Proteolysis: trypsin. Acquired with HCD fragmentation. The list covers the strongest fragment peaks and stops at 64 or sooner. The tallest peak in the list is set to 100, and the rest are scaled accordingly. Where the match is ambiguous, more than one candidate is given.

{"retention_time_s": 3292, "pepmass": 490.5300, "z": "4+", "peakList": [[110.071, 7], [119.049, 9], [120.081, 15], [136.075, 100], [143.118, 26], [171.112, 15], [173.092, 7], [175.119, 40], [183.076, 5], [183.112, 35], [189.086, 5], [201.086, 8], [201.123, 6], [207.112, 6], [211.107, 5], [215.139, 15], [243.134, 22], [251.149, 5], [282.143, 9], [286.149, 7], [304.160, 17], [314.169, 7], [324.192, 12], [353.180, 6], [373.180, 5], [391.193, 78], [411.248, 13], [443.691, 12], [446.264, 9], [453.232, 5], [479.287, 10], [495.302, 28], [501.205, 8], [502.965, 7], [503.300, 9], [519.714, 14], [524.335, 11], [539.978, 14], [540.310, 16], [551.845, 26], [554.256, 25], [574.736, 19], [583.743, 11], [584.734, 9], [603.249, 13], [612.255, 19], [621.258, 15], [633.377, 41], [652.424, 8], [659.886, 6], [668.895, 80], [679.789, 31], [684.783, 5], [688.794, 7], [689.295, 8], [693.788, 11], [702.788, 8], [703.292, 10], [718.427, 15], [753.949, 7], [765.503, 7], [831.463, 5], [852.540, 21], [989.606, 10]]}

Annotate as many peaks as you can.
m/z 175.119: y1 +R
m/z 411.248: y3 +VH
m/z 524.335: y4 +I
m/z 652.424: y5 +K
m/z 765.503: y6 +L
m/z 852.540: y7 +S
m/z 989.606: y8 +H
m/z 495.302: y8 2+
m/z 551.845: y9 2+ +L
m/z 633.377: y10 2+ +Y
m/z 668.895: y11 2+ +A
m/z 446.264: y11 3+
m/z 718.427: y12 2+ +V
m/z 479.287: y12 3+
m/z 753.949: y13 2+ +A
m/z 502.965: y13 3+
m/z 211.107: b2 +(pyro)-QV
m/z 324.192: b3 +L
m/z 453.232: b4 +E
m/z 659.886: y11-H2O 2+
m/z 183.112: a2
m/z 143.118: internal-AV-CO
m/z 171.112: internal-AV
m/z 173.092: internal-EA-CO
m/z 183.076: internal-EA-H2O
m/z 201.086: internal-EA
m/z 201.123: internal-SL
m/z 215.139: internal-LE-CO
m/z 243.134: internal-LE
m/z 251.149: internal-LH
m/z 314.169: internal-LEA
m/z 110.071: immonium H
m/z 136.075: immonium Y
m/z 503.300: y13 3+ iso1

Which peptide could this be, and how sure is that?
(pyro)-QVLEAVAYLHSLKIVHR
Chance of being right: 0.90

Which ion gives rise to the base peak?
That peak, m/z 136.075, is immonium Y: the immonium ion of tyrosine.

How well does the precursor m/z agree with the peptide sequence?
The computed m/z is 490.5348; the error is therefore -9.8 ppm.